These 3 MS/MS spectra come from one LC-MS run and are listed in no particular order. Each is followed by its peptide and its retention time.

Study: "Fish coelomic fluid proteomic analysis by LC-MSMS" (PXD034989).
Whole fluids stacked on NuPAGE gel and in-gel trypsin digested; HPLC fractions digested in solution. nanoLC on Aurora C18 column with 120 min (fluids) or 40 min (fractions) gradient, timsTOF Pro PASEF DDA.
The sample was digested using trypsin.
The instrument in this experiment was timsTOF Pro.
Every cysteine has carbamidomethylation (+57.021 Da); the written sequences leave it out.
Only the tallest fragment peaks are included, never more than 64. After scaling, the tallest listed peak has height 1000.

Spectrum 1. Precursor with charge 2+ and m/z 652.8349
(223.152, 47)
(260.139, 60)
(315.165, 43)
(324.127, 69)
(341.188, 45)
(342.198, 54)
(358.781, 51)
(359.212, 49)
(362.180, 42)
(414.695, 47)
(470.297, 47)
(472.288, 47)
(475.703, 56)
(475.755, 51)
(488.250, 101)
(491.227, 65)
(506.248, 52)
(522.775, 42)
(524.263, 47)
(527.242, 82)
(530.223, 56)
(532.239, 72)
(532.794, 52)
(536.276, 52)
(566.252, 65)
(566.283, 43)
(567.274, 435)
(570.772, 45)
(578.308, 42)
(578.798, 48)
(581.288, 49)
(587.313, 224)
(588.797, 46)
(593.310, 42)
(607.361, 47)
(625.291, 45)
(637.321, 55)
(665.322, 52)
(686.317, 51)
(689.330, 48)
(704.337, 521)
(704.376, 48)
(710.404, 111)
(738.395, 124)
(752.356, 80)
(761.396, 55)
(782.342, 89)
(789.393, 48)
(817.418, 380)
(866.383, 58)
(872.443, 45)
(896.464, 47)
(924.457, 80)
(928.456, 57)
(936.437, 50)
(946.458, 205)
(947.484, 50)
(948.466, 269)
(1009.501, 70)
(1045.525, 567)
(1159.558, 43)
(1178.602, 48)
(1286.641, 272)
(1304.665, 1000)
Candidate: MKVELHGESFK - very high
Peak assignments: 260.14 b_2; 324.13 int HGE; 342.20 int VEL; 359.21 b_3; 470.30 int KVEL; 488.25 b_4; 506.25 b_9²⁺; 567.27 y_5; 570.77 b_10-H2O²⁺; 578.31 y_10-H2O²⁺; 578.80 y_10-NH3²⁺; 587.31 y_10²⁺; 686.32 y_6-H2O; 704.34 y_6; 738.40 b_6; 817.42 y_7; 896.46 a_8; 924.46 b_8; 928.46 y_8-H2O; 946.46 y_8; 1045.53 y_9; 1304.67 precursor
Recorded at 25.0 min

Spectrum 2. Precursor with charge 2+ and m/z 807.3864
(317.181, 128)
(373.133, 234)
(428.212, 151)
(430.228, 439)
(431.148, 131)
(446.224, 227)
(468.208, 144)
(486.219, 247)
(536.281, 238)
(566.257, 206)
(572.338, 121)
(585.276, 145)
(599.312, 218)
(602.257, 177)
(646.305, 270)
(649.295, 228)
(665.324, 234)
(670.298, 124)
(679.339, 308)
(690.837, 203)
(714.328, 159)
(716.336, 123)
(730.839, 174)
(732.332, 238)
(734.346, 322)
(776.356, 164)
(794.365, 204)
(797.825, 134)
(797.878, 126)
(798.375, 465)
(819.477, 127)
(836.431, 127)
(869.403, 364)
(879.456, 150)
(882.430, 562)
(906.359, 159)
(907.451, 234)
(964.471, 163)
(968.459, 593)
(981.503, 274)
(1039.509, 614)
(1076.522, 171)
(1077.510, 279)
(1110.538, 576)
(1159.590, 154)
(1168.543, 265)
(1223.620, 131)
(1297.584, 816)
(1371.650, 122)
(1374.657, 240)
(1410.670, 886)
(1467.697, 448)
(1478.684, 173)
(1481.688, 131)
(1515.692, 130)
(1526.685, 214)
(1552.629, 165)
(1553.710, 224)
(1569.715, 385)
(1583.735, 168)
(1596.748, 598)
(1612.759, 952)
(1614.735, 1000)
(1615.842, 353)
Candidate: SDSTIEVHVAEELGQ - very high
Peak assignments: 317.18 y_3; 373.13 b_4-H2O; 428.21 y_4-H2O; 446.22 y_4; 486.22 b_5-H2O; 646.31 y_6; 649.30 b_12²⁺; 714.33 b_7-H2O; 732.33 b_7; 734.35 b_14²⁺; 798.38 precursor-H2O²⁺; 869.40 b_8; 882.43 y_8; 964.47 y_9-NH3; 968.46 b_9; 981.50 y_9; 1039.51 b_10; 1110.54 y_10; 1168.54 b_11; 1223.62 y_11; 1297.58 b_12; 1410.67 b_13; 1467.70 b_14
Recorded at 60.8 min

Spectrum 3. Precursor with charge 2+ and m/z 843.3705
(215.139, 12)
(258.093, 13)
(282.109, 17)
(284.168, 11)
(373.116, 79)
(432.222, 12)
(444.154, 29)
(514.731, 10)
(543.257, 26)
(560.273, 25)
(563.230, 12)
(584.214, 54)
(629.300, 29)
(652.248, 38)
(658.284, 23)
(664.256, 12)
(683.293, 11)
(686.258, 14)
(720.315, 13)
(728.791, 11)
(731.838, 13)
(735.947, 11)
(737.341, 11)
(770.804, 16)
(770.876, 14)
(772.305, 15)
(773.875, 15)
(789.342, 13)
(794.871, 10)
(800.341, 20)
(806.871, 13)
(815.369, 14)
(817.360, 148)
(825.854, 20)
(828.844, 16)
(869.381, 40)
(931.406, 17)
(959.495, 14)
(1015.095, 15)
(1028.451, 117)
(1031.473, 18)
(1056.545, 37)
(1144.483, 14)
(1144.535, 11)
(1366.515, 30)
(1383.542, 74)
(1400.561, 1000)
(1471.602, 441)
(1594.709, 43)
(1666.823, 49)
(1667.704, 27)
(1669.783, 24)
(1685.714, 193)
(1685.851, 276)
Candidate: TIAPCDPNPCQNNGK - very high
Peak assignments: 215.14 b_2; 258.09 int PC; 373.12 int PCD; 432.22 y_4; 444.15 int APCD; 514.73 y_9²⁺; 543.26 b_5; 560.27 y_5; 563.23 y_10-H2O²⁺; 584.21 int PCDPN; 658.28 b_6; 720.32 y_6; 800.34 y_7-NH3; 817.36 y_7; 869.38 b_8; 931.41 y_8; 1028.45 y_9; 1383.54 y_12-NH3; 1400.56 y_12; 1471.60 y_13
Recorded at 23.5 min